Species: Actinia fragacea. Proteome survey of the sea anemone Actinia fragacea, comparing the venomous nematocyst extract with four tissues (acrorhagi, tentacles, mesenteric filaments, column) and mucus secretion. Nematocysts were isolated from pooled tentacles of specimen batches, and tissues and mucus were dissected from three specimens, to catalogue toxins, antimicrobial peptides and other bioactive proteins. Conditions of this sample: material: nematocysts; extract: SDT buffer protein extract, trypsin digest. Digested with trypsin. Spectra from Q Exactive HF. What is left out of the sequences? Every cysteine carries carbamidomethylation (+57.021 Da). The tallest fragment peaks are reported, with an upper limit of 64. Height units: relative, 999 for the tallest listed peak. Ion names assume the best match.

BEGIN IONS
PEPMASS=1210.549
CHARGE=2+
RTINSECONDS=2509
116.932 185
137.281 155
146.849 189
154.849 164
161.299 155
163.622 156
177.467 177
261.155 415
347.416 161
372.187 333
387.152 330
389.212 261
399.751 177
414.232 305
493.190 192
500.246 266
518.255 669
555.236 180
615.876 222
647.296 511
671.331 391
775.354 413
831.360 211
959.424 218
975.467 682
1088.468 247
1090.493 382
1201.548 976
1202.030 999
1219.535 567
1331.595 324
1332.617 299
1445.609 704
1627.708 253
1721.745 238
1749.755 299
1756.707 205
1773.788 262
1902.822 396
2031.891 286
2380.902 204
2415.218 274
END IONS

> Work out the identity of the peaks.
261.155 -> y2 | 372.187 -> y3-NH3 | 387.152 -> internal EEQ | 389.212 -> y3 | 414.232 -> b4 | 500.246 -> y4-H2O | 518.255 -> y4 | 647.296 -> y5 | 671.331 -> b6 | 775.354 -> y6 | 831.360 -> b7 | 959.424 -> b8 | 975.467 -> y8 | 1088.468 -> b9 | 1090.493 -> y9 | 1201.548 -> b10 | 1202.030 -> parent-NH3++ | 1219.535 -> y10 | 1332.617 -> y11 | 1445.609 -> b12 | 1627.708 -> b14-H2O | 1749.755 -> y14 | 1773.788 -> b15 | 1902.822 -> b16 | 2031.891 -> b17

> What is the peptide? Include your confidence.
KGVEEQCQELEDSLQEEQNK
Assignment confidence: almost certain, 99%

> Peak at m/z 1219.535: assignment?
At m/z 1219.535 the ion is y10, which denotes the last 10 residues (EDSLQEEQNK), charge 1+.